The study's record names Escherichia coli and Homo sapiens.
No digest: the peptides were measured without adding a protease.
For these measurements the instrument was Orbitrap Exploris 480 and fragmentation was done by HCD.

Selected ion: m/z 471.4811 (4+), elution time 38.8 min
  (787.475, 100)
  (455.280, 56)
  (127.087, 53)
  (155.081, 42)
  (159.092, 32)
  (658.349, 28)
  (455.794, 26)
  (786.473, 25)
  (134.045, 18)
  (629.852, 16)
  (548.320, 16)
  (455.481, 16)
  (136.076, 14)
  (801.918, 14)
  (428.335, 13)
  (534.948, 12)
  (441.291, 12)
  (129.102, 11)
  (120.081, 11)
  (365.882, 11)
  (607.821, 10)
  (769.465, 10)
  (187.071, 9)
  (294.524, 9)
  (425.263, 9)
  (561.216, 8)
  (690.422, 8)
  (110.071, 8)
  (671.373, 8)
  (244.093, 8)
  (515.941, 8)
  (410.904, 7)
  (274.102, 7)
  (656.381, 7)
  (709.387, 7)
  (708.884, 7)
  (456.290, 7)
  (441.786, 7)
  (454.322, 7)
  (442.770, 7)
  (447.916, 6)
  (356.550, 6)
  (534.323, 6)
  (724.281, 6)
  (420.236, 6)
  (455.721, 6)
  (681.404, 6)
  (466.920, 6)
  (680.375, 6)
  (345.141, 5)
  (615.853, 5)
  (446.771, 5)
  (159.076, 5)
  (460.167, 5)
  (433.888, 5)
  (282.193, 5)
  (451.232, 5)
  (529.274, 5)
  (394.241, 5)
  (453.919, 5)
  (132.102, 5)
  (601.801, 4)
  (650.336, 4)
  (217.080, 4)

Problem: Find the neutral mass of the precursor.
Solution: The m/z less the proton mass (1.00728), all multiplied by 4, is 1881.895 Da.

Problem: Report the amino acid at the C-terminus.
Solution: Aspartate, written D.

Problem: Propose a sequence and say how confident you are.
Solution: RRKAFLHWYTGEGM[+15.9949]D
Conf.: very strong

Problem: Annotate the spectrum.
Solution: y1 at 134.045; b7²⁺ at 455.280; b8²⁺ at 548.320; b8³⁺ at 365.882; b9²⁺ at 629.852; b9³⁺ at 420.236; b10²⁺ at 680.375; b10³⁺ at 453.919; b11²⁺ at 708.884; b12³⁺ at 515.941; b13²⁺ at 801.918; b13³⁺ at 534.948; y2-CH4SO at 217.080; y3-CH4SO at 274.102; y5-CH4SO at 460.167; y6-CH4SO at 561.216; y7-CH4SO at 724.281; b7-NH3²⁺ at 446.771; b10-H2O²⁺ at 671.373; precursor-CH4SO⁴⁺ at 455.481; internal-GEG at 244.093; internal-TGEG at 345.141; imm(H) at 110.071; imm(F) at 120.081; imm(Y) at 136.076; imm(W) at 159.092; b11²⁺+i at 709.387

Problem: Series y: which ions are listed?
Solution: y1.